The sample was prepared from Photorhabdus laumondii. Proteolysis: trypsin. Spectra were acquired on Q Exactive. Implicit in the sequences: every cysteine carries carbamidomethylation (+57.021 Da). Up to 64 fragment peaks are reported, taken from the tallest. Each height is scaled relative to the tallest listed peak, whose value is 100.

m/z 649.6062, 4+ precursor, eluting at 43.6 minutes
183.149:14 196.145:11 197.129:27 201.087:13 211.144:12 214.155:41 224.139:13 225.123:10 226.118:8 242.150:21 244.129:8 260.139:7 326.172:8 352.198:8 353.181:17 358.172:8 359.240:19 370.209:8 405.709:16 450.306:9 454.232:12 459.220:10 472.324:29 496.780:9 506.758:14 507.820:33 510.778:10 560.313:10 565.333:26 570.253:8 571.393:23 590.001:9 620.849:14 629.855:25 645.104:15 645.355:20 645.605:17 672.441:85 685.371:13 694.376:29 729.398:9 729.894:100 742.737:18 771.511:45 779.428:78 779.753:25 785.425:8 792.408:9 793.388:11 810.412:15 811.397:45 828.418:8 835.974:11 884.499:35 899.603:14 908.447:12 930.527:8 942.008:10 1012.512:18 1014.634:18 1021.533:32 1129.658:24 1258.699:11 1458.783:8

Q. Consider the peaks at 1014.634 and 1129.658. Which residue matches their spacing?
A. Difference 115.024, in line with asparagine (N) with deamidation (residue mass 115.027).

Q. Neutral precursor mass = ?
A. Using (m/z − 1.00728) × 4, the mass is 2594.396 Da.

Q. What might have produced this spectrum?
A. QLQTGGKDPLVAEEN[Deamidated]DKVTVIALR
Estimated confidence: 99%

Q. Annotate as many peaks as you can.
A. 183.15 is internal-PL-CO; 201.09 is internal-AE; 211.14 is internal-PL; 214.16 is a2; 224.14 is b2-H2O; 225.12 is b2-NH3; 242.15 is b2; 244.13 is internal-KD; 326.17 is internal-DPL; 352.20 is b3-H2O; 353.18 is b3-NH3; 358.17 is internal-GGKD; 359.24 is y3; 370.21 is b3; 405.71 is b8-H2O 2+; 450.31 is y8 2+; 454.23 is b4-NH3; 472.32 is y4; 507.82 is y9 2+; 510.78 is b10-H2O 2+; 560.31 is b11-H2O 2+; 565.33 is y10 2+; 571.39 is y5; 590.00 is y16 3+; 620.85 is y11-H2O 2+; 629.86 is y11 2+; 645.10 is precursor-H2O 4+; 645.36 is precursor-NH3 4+; 645.61 is precursor-NH3 4+ isotope; 672.44 is y6; 685.37 is y12-H2O 2+; 694.38 is y12 2+; 729.89 is y13 2+; 742.74 is y21 3+; 771.51 is y7; 779.43 is y14 2+; 785.43 is y22 3+; 810.41 is b8-H2O; 811.40 is b8-NH3; 828.42 is b8; 835.97 is y15 2+; 884.50 is y16 2+; 899.60 is y8; 908.45 is b9-NH3; 942.01 is y17 2+; 1014.63 is y9; 1021.53 is b10-NH3; 1129.66 is y10; 1258.70 is y11; 1458.78 is y13

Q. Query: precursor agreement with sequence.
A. Theoretical m/z 649.6052; mass error +1.6 ppm.

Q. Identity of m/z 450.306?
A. The m/z 450.306 peak is y8 2+, meaning the last 8 residues (KVTVIALR), charge 2+.

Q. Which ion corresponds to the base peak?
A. Ion: y13 2+. m/z: 729.894. Corresponds to the last 13 residues (AEENDKVTVIALR), charge 2+.

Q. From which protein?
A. DNA-directed RNA polymerase subunit omega (rpoZ, Q7N9P3), residues 29 to 52.